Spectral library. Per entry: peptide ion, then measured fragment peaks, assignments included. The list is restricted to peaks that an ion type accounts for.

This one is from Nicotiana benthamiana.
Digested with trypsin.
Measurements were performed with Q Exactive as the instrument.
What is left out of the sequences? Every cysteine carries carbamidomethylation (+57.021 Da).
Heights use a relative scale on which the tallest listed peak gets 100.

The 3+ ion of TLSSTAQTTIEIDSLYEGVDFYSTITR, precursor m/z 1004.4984
(101.0716, 20%) [immonium Q] (102.0557, 18%) [immonium E] (120.0808, 61%) [immonium F] (136.0756, 82%) [immonium Y]
(159.0770, 21%) [internal EG-28] (173.1289, 17%) [internal LS-28] (175.1187, 60%) [y1] (187.0720, 31%) [internal EG]
(187.1442, 44%) [a2] (197.1288, 21%) [b2-18] (201.1241, 18%) [internal LS] (215.1389, 39%) [b2]
(229.1184, 15%) [internal ID] (243.1343, 19%) [internal IE] (265.1186, 12%) [internal YE-28] (276.1668, 27%) [y2]
(293.1136, 26%) [internal YE] (350.1359, 14%) [internal YEG] (577.3309, 55%) [y5] (689.3464, 14%) [b7]
(740.3978, 44%) [y6] (772.3840, 22%) [b8-18] (873.4321, 13%) [b9-18] (887.4644, 49%) [y7]
(986.5137, 18%) [b10-18] (1002.4833, 100%) [y8] (1101.5656, 31%) [y9] (1102.5454, 20%) [y19-18^2+]
(1115.5508, 15%) [b11-18] (1158.5771, 99%) [y10] (1269.6154, 16%) [y11-18] (1287.6110, 51%) [y11]
(1450.6875, 49%) [y12]
Match probability: 99%

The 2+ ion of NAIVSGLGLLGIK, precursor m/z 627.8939
(129.1023, 46%) [y1-18] (130.0862, 19%) [y1-17] (143.1178, 15%) [internal GL-28] (147.1127, 25%) [y1]
(158.0923, 68%) [a2] (171.1123, 6%) [internal GL] (185.1647, 19%) [internal IV-28] (186.0872, 92%) [b2]
(199.1804, 7%) [internal LL-28] (213.1596, 10%) [internal IV] (227.1749, 8%) [internal LL] (260.1970, 6%) [y2]
(271.1762, 11%) [a3] (281.1605, 10%) [b3-18] (282.1441, 13%) [b3-17] (299.1712, 100%) [b3]
(317.2184, 17%) [y3] (430.3018, 15%) [y4] (600.4091, 14%) [y6] (770.5138, 21%) [y8]
(857.5486, 64%) [y9] (956.6152, 84%) [y10] (1069.6992, 17%) [y11]
Match probability: 99%

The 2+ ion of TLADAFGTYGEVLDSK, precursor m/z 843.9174
(120.0809, 24%) [immonium F] (129.1022, 21%) [y1-18] (130.0865, 7%) [y1-17] (136.0755, 14%) [immonium Y]
(147.1127, 11%) [y1] (157.1333, 8%) [internal LA-28] (159.0763, 6%) [internal GT] (185.1282, 18%) [internal LA]
(187.0712, 10%) [internal AD] (187.1439, 100%) [a2] (197.1280, 6%) [b2-18] (201.1233, 20%) [internal EV-28]
(213.1602, 5%) [internal VL] (215.1388, 60%) [b2] (229.1185, 5%) [internal EV] (234.1446, 21%) [y2]
(258.1088, 11%) [internal ADA] (268.1656, 6%) [b3-18] (286.1393, 5%) [internal GEV] (286.1754, 8%) [b3]
(300.1551, 74%) [internal LAD] (349.1720, 14%) [y3] (373.2080, 12%) [a4] (383.1919, 10%) [b4-18]
(401.2030, 13%) [b4] (444.2468, 5%) [y4-18] (454.2288, 13%) [b5-18] (462.2549, 18%) [y4]
(472.2404, 8%) [b5] (561.3259, 14%) [y5] (601.2926, 6%) [b6-18] (747.3893, 19%) [y7]
(910.4521, 18%) [y8] (1011.4967, 11%) [y9] (1050.5044, 5%) [y10-18] (1068.5184, 47%) [y10]
(1215.5894, 27%) [y11] (1286.6301, 11%) [y12] (1401.6434, 8%) [y13] (1472.6823, 10%) [y14]
Match probability: 99%

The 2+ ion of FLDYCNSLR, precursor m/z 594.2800
(120.0808, 100%) [immonium F] (136.0756, 76%) [immonium Y] (175.1186, 30%) [y1] (183.1126, 5%) [internal SL-18]
(201.1233, 10%) [internal SL] (229.1174, 9%) [internal LD] (233.1646, 35%) [a2] (261.1595, 8%) [b2]
(288.2014, 5%) [y2] (489.2767, 6%) [y4] (649.3068, 9%) [y5] (812.3698, 17%) [y6]
(927.3961, 37%) [y7] (1040.4778, 7%) [y8]
Match probability: 99%

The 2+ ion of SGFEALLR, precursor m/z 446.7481
(102.0553, 2%) [immonium E] (117.0662, 6%) [a2] (120.0808, 100%) [immonium F] (145.0606, 6%) [b2]
(157.1337, 2%) [internal AL-28] (158.0922, 3%) [y1-17] (175.1187, 23%) [y1] (177.1020, 10%) [internal GF-28]
(185.1286, 2%) [internal AL] (199.1804, 5%) [internal LL-28] (205.0975, 3%) [internal GF] (227.1757, 2%) [internal LL]
(249.1234, 9%) [internal FE-28] (271.1760, 5%) [y2-17] (274.1180, 2%) [b3-18] (277.1180, 7%) [internal FE]
(288.2029, 6%) [y2] (292.1295, 5%) [b3] (314.1711, 2%) [internal EAL] (348.1551, 2%) [internal FEA]
(401.2863, 10%) [y3] (472.3239, 40%) [y4] (583.3566, 8%) [y5-18] (601.3661, 42%) [y5]
(748.4343, 8%) [y6] (805.4576, 6%) [y7]
Match probability: 99%

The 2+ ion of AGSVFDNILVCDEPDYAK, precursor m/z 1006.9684
(101.0710, 33%) [a2] (102.0552, 16%) [immonium E] (120.0807, 86%) [immonium F] (129.1020, 94%) [y1-18]
(130.0862, 34%) [y1-17] (136.0754, 71%) [immonium Y] (147.1124, 51%) [y1] (198.0869, 31%) [b3-18]
(200.1390, 24%) [y2-18] (201.1240, 26%) [y2-17] (213.0871, 17%) [internal PD] (216.0976, 46%) [b3]
(218.1500, 24%) [y2] (228.1337, 22%) [internal NI] (287.1700, 18%) [a4] (297.1549, 34%) [b4-18]
(315.1673, 21%) [b4] (377.1458, 22%) [internal FDN] (381.2117, 26%) [y3] (577.2590, 16%) [b6]
(593.2931, 100%) [y5] (674.2801, 24%) [b7-17] (691.2988, 17%) [b7] (704.3198, 24%) [y6-18]
(722.3328, 30%) [y6] (787.3618, 17%) [b8-17] (804.3870, 20%) [b8] (837.3632, 23%) [y7]
(997.3881, 65%) [y8] (1096.4602, 61%) [y9] (1209.5433, 98%) [y10] (1322.6235, 21%) [y11]
Match probability: 99%